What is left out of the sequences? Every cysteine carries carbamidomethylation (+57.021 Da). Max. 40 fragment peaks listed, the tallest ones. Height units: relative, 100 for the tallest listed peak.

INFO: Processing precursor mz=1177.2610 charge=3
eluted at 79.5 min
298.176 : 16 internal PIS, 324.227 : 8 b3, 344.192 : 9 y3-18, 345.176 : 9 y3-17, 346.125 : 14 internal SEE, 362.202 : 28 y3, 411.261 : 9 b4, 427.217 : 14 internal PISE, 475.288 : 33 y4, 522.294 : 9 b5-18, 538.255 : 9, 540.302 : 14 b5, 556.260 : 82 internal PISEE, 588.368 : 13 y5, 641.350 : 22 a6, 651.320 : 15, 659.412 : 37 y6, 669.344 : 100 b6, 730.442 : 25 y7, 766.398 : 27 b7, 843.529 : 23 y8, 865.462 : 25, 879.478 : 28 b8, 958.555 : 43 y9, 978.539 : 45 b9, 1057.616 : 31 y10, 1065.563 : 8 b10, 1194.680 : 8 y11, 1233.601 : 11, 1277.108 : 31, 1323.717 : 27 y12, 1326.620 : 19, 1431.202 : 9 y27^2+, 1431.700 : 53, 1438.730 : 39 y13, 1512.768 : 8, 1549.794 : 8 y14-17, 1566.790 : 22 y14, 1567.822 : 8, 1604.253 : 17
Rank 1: IPISEEPIVSGPSQNDSNVQDEHVDLAALLQSK
Reliability: 99%
Mods: none
Monoisotopic mass: 3528.7584 Da
Precursor mass error: +0.8 ppm
Share of listed intensity explained: 79%
Bond coverage: 20 of 32
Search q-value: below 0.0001
Source protein: HTH myb-type domain-containing protein (SMACR_08867, A0A8S8ZAA7)
Species: Sordaria macrospora
Neutral mass: 3528.761 Da
Residues the ladder does not order: I1-I3, G11-V19, Q31-K33

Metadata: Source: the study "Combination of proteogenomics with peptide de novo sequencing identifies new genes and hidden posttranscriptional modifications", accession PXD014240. The sample analysed here came from Sordaria macrospora. Sample conditions: strain: R19027 (wild type); genotype: wild type; genome: PRJNA391581; material: mycelium; time: 7 days; medium: BMM liquid medium; method: trypsin digestion, pH 8. The peptides result from digestion with trypsin.